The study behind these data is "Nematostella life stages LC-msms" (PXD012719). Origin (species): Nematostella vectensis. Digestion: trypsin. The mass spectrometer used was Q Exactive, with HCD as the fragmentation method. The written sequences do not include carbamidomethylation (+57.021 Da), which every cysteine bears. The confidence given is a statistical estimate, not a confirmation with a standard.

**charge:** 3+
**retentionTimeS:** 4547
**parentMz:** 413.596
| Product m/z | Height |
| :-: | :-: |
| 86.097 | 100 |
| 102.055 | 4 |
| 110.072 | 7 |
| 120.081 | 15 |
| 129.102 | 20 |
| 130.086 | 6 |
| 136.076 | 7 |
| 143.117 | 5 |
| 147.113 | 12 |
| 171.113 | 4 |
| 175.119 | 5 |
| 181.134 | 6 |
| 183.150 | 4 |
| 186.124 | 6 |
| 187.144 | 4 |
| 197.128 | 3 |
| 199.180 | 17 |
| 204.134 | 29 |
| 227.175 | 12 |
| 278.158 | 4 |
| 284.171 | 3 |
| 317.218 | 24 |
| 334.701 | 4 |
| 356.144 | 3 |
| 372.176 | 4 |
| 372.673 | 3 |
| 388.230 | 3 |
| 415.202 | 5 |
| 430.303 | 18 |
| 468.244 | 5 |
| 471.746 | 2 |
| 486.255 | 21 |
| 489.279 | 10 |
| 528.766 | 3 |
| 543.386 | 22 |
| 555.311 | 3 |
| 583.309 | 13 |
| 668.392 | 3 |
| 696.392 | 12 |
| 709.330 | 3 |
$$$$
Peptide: KVEEPILLLGK
Chance of being right: 99%
Elemental formula: C58H103N13O16 | Share of listed intensity explained: 77% | Bond coverage: 7 of 10 | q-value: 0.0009 | Protein match: Small ribosomal subunit protein uS9 (NEMVEDRAFT_v1g245162, A7SGN4) | Protein positions: 45-55 | Measured neutral mass: 1237.766 Da | Termini: one end was not made by the enzyme | Order not fixed by the main ion series: K1-E4
Explained peaks: 147.11 [y1], 204.13 [y2], 317.22 [y3], 430.30 [y4], 543.39 [y5], 486.26 [b4], 583.31 [b5], 696.39 [b6], 129.10 [y1-H2O], 130.09 [y1-NH3], 186.12 [y2-H2O], 468.24 [b4-H2O], 555.31 [a5], 143.12 [int. LG-CO], 171.11 [int. LG], 199.18 [int. IL-CO], 227.18 [int. IL], 356.14 [int. EEP], 86.10 [L/I immonium], 102.06 [E immonium]